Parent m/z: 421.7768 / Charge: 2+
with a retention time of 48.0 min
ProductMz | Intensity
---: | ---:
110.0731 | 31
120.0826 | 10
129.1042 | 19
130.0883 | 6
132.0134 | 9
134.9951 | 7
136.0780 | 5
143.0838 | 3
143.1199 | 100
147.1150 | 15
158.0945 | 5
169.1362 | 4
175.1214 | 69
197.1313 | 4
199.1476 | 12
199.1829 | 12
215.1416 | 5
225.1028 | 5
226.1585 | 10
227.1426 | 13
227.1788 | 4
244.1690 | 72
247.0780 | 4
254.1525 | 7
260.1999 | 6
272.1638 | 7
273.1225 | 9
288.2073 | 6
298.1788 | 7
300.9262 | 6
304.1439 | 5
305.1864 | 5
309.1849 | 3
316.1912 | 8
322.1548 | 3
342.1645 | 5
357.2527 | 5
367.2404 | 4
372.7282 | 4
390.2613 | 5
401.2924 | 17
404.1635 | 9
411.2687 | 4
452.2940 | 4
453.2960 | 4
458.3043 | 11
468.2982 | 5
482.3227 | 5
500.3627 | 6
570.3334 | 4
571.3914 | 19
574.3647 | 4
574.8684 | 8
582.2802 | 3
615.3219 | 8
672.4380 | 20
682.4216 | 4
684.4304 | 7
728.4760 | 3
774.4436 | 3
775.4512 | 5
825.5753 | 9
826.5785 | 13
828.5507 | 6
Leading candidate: (cam)-LTITIPK (fairly confident)
Modified residues: carbamidomethylation on the N-terminus; Chemical formula: C39H71N9O11; Calculated mass: 841.5273 Da; Bonds covered: 6 of 6; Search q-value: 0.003; From protein: Trigger factor (tig, A0A1D2L5E3); Organism: Brochothrix thermosphacta; Neutral mass: 841.539 Da; Order taken from the database: none
Assignments:
147.12 → y1
244.17 → y2
357.25 → y3
458.30 → y4
571.39 → y5
672.44 → y6
272.16 → b2
129.10 → y1-18
130.09 → y1-17
226.16 → y2-18
227.14 → y2-17
254.15 → b2-18
367.24 → b3-18
143.12 → a1
298.18 → int(TIT-18)
316.19 → int(TIT)

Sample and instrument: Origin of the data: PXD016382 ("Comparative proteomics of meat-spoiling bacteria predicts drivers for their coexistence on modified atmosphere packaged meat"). Sample details: material: bacterial cells; medium: meat simulation medium; time: exponential growth phase. Enzymatic digestion was performed using trypsin. Fragmentation by HCD; spectra measured on Q Exactive HF-X.